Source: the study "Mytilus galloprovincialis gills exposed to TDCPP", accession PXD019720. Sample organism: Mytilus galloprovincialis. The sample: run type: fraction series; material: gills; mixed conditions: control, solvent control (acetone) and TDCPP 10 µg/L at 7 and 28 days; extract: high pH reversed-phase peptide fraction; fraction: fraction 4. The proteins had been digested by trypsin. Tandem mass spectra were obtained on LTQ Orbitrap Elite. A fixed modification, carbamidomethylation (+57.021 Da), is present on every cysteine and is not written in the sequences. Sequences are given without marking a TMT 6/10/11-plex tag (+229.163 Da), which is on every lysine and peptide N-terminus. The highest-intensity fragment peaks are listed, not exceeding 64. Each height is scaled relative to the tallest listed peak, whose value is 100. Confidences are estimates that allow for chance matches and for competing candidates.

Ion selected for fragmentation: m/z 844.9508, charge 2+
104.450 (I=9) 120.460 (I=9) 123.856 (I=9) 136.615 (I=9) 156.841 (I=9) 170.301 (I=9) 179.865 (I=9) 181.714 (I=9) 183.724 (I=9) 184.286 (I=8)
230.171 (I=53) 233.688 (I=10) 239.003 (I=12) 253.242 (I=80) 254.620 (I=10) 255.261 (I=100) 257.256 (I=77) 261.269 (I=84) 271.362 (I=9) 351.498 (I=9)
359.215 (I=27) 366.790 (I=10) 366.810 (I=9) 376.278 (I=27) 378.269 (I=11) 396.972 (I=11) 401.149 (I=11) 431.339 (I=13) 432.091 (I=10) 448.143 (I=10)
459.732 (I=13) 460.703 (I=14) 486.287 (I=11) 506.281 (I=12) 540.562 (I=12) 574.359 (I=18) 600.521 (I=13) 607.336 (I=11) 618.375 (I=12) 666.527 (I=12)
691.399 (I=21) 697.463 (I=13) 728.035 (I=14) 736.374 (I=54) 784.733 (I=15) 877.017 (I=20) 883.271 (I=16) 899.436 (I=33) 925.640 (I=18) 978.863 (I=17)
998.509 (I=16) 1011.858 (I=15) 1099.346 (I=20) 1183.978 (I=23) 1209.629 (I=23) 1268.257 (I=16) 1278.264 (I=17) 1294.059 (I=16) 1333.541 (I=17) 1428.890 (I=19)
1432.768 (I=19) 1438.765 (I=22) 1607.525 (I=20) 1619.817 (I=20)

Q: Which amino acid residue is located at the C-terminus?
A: Residue: lysine (K).

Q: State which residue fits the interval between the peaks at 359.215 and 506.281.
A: Measured gap 147.066 versus residue mass 147.068: a match to phenylalanine (F).

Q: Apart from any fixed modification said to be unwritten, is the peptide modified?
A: None to report.

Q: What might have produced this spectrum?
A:
* EFTEYVWEK: 99%

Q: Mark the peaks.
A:
ion	m/z
cleaved tag	230.17
b1	359.22
y1	376.28
b2	506.28
b3	607.34
y3	691.40
b4	736.37
b5	899.44
b6	998.51

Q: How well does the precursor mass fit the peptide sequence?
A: From the calculated m/z, 844.9504, an error of +0.4 ppm follows.